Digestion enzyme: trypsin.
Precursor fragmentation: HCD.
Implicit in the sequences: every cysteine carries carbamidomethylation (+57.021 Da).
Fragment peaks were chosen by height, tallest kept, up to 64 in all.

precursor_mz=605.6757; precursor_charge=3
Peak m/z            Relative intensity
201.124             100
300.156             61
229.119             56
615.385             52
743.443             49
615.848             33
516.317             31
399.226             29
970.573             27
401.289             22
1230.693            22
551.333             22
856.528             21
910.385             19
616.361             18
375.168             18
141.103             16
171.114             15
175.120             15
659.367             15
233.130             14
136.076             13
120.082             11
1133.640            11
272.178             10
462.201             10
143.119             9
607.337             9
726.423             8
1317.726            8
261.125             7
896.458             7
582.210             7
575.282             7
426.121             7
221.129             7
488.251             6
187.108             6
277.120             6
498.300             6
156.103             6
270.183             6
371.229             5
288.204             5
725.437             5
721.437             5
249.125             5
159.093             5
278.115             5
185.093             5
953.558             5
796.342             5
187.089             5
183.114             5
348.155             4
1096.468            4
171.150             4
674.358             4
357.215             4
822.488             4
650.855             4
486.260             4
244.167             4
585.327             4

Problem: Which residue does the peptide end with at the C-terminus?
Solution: It is arginine (R).

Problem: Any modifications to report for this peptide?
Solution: No, none.

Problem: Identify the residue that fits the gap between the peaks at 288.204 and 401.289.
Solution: They sit 113.085 apart, and that matches leucine or isoleucine (L/I) (residue mass 113.084).

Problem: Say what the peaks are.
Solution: 175.120 [y1]; 288.204 [y2]; 401.289 [y3]; 516.317 [y4]; 615.385 [y5]; 743.443 [y6]; 856.528 [y7]; 970.573 [y8]; 1133.640 [y9]; 1230.693 [y10]; 615.848 [y10^2]; 1317.726 [y11]; 659.367 [y11^2]; 229.119 [b2]; 300.156 [b3]; 399.226 [b4]; 585.327 [b6]; 725.437 [y6-H2O]; 726.423 [y6-NH3]; 607.337 [y10-NH3^2]; 650.855 [y11-NH3^2]; 201.124 [a2]; 371.229 [a4]; 143.119 [internal AV-CO]; 171.114 [internal AV]; 185.093 [internal SP]; 187.108 [internal VS]; 233.130 [internal PY-CO]; 261.125 [internal PY]; 270.183 [internal AVV]; 278.115 [internal YN]; 348.155 [internal SPY]; 357.215 [internal AVVS]; 375.168 [internal PYN]; 462.201 [internal SPYN]; 488.251 [internal PYNL]; 136.076 [imm(Y)]

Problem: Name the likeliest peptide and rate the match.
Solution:
1) DIAVVSPYNLQVDLLR, 0.99

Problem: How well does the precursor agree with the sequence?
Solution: Taking 605.6719 as the calculated m/z, the error equals +6.3 ppm.

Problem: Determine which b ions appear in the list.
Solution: b2, b3, b4 and b6.

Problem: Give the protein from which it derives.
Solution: DNA-binding protein SMUBP-2 (IGHMBP2, P38935), residues 534 to 549.